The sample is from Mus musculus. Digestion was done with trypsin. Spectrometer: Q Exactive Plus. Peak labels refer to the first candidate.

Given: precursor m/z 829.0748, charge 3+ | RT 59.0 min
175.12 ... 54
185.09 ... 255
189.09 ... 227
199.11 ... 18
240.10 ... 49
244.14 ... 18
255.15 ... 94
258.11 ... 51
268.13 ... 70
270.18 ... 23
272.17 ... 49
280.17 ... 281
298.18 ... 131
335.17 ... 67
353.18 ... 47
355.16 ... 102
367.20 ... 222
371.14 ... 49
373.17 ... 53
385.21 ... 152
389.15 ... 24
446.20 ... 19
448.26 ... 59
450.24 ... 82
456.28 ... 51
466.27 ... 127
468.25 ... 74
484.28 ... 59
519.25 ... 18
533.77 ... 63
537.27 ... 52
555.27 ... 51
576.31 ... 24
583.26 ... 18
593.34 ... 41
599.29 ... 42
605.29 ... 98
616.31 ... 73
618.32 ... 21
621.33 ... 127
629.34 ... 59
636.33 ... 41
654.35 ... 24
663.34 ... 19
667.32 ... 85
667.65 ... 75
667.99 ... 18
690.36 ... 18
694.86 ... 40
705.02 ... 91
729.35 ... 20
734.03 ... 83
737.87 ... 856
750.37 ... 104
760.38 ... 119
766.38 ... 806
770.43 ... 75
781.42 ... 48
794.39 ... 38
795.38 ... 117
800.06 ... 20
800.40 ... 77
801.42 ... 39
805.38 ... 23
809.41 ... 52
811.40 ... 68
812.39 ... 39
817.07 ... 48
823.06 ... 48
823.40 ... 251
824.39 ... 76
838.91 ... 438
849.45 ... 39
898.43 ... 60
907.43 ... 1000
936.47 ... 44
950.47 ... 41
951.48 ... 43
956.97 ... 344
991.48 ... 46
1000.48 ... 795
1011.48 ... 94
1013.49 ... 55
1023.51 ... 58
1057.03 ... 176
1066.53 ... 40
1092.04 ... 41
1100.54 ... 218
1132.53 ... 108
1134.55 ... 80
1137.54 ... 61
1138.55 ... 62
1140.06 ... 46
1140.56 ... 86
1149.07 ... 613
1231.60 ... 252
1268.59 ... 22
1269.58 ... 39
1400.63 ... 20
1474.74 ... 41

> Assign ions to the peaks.
- y1, 175.12
- int(PS), 185.09
- b2, 189.09
- int(TP), 199.11
- int(SR), 244.14
- y2-NH3, 255.15
- b3-H2O, 268.13
- y2, 272.17
- int(PSL-H2O), 280.17
- int(PSL), 298.18
- b4-H2O, 355.16
- b4, 373.17
- int(PSLS), 385.21
- int(SDSR), 446.20
- b5-H2O, 468.25
- int(PSLSV), 484.28
- y9++, 519.25
- b6-H2O, 555.27
- y11++, 616.31
- int(PSLSVH), 621.33
- b7-H2O, 654.35
- b13-H2O++, 667.32
- y20+++, 734.03
- y13++, 737.87
- y21+++, 766.38
- a8, 781.42
- y14++, 795.38
- b8, 809.41
- prec-H2O+++, 823.06
- prec-NH3+++, 823.40
- y15++, 838.91
- y16-H2O++, 898.43
- y16++, 907.43
- y8, 950.47
- y17++, 956.97
- y18-H2O++, 991.48
- y18++, 1000.48
- b10, 1011.48
- y19++, 1057.03
- y20-NH3++, 1092.04
- y20++, 1100.54
- y10, 1134.55
- y21-H2O++, 1140.06
- y21-NH3++, 1140.56
- y21++, 1149.07
- y11, 1231.60
- y13, 1474.74

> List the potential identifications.
STPSLSVHSDSRPPSSTYQQAPR 99%